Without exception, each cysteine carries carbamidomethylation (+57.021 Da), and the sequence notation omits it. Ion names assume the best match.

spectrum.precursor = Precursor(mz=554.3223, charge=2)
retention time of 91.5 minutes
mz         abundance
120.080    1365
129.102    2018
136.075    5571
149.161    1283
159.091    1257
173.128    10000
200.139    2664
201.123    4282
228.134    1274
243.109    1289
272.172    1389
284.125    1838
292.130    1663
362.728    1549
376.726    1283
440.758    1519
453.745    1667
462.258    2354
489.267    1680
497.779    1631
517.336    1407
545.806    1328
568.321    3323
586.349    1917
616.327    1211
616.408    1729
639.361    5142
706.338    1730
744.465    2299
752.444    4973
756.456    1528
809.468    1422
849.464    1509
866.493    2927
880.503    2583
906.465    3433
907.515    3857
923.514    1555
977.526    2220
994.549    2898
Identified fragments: 173.128 (a2); 136.075 (immonium Y); 201.123 (b2); 907.515 (y8); 744.465 (y7); 129.102 (y1-18); 616.408 (y6); 517.336 (y5); 545.806 (p-17^2)
Possible sequences: {"SLYQVLASVK": "strong"}
Molecular formula: C51H86N12O15 | Error: -3.2 ppm | Taxon: Homo sapiens | Precursor neutral mass: 1106.630 Da | Residues the ladder does not order: S1-L2, L6-K10

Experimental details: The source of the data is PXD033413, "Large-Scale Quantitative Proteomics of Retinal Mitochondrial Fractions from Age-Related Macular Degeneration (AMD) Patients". Organism: Homo sapiens. The sample: material: retinal pigment epithelium, organelle-enriched fraction; clinical group: early AMD (Minnesota Grading System stage 2). The digest was prepared with trypsin. The spectra were recorded on Orbitrap Fusion Lumos.